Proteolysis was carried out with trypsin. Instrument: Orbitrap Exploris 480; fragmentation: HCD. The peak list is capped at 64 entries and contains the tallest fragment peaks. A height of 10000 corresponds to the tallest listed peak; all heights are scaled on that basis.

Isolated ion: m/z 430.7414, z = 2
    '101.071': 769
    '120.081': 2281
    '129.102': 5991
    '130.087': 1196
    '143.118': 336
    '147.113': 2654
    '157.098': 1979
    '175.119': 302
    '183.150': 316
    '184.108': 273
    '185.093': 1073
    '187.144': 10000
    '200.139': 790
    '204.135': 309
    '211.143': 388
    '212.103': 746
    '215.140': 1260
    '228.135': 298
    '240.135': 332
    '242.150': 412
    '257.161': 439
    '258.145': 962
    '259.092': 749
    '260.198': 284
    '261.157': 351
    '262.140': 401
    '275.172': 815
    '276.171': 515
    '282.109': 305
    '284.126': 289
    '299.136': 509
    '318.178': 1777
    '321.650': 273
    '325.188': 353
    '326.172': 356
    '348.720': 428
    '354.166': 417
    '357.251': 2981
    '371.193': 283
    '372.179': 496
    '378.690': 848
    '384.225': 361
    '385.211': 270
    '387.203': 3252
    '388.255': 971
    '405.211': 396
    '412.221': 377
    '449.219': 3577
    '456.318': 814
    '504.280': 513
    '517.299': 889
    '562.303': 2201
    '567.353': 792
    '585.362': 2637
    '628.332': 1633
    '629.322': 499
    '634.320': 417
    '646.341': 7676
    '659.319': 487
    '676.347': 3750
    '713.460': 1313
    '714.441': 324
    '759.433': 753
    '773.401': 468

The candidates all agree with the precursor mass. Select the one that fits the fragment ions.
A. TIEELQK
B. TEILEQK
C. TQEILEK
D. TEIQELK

A. Matching b and y ions: 7 for A, 4 for B, 2 for C and 4 for D.

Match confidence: very strong
Ion assignments:
147.113  y1
275.172  y2
388.255  y3
517.299  y4
646.341  y5
759.433  y6
215.140  b2
129.102  y1-H2O
130.087  y1-NH3
257.161  y2-H2O
258.145  y2-NH3
628.332  y5-H2O
326.172  b3-H2O
187.144  a2
354.166  int IEE-H2O
371.193  int ELQ
372.179  int IEE
101.071  imm Q
Probable co-eluting peptide: SPNIMGGGK, charge 2, m/z 430.72; its peaks: b2 185.093, y2 204.135, y3 261.157, b3 299.136, y4 318.178, b4 412.221, y5 449.219, y6 562.303, y7 676.347, y8 773.401